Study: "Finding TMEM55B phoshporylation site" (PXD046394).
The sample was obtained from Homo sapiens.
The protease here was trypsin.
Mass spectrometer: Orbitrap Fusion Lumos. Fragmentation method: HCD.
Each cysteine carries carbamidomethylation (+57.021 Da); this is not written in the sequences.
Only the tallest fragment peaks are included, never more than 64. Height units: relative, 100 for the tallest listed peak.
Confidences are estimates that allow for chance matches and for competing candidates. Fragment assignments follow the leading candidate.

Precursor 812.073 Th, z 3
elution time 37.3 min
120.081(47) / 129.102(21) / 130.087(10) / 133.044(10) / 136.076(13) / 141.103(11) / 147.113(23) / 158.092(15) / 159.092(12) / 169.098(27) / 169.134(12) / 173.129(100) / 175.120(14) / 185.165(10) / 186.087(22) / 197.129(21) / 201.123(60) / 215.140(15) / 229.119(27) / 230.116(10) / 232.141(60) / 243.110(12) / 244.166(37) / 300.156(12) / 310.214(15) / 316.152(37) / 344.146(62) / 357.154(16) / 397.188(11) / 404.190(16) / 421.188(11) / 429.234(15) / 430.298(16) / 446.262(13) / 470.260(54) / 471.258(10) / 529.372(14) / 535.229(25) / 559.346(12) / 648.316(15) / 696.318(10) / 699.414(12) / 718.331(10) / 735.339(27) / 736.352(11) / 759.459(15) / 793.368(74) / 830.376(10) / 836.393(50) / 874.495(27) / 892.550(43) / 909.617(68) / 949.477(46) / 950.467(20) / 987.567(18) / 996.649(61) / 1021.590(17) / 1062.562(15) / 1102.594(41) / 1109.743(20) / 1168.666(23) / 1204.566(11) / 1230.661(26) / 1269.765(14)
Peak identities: [(175.120, "y1"), (232.141, "y2"), (404.190, "y4"), (535.229, "y5"), (648.316, "y6"), (735.339, "y7"), (836.393, "y8"), (949.477, "y9"), (1062.562, "y10"), (1230.661, "y12"), (1204.566, "b11"), (158.092, "y1-NH3"), (316.152, "y6-NH3++"), (830.376, "b8-NH3"), (471.258, "int(LTQQ)"), (120.081, "immonium F")]
ID: GTGENQFLTQQPAIITSIMGN(+0.98)GR (good, 90%)
Modifications: deamidation on N21; Chemical formula: C103H168N30O36S; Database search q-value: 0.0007; Protein's organism: Homo sapiens; Observed mass: 2433.197 Da; Order not shown by the fragments: G1-Q11, P12-A13, G20-N21